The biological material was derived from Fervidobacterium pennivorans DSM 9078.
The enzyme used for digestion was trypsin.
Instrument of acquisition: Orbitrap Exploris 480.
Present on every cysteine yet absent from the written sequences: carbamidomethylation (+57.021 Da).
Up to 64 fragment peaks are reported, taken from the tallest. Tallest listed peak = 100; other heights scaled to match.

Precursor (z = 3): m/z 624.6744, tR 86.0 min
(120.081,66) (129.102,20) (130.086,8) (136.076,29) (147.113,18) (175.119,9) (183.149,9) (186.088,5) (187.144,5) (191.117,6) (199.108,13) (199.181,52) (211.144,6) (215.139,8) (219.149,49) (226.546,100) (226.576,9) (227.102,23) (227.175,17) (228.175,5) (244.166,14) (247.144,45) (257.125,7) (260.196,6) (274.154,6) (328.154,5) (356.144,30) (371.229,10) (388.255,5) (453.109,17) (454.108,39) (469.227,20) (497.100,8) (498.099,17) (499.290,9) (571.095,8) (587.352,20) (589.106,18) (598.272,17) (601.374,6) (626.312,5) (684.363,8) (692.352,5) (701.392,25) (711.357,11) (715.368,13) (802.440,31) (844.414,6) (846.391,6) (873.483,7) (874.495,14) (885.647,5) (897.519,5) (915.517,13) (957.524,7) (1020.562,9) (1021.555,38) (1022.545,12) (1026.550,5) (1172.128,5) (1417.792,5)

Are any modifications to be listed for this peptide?
Modifications to report: none.

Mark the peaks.
imm. F = 120.08 | y1-H2O+ = 129.10 | y1-NH3+ = 130.09 | y1+ = 147.11 | a2+ = 219.15 | b2+ = 247.14 | y2+ = 260.20 | internal-PEE = 356.14 | y3-NH3+ = 371.23 | y3+ = 388.26 | internal-IPEE = 469.23 | y4-NH3+ = 499.29 | y5+ = 587.35 | internal-PEELE = 598.27 | y6-NH3+ = 684.36 | y6+ = 701.39 | internal-PEELEL = 711.36 | b6+ = 715.37 | y7+ = 802.44 | y8-H2O+ = 897.52 | y8+ = 915.52 | y9-H2O+ = 1026.55

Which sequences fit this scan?
FVIPEELELTNAQQIK
Match confidence: 90%
Close rivals: FILPDELELTNAQQIK (5%)
The fragments do not clearly separate these candidates.

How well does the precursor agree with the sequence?
Calculation gives m/z 624.6753, hence an error of -1.4 ppm.

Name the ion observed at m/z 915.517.
For m/z 915.517, the assignment is y8+: the last 8 residues (LTNAQQIK), charge 1+.

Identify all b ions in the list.
b2 and b6.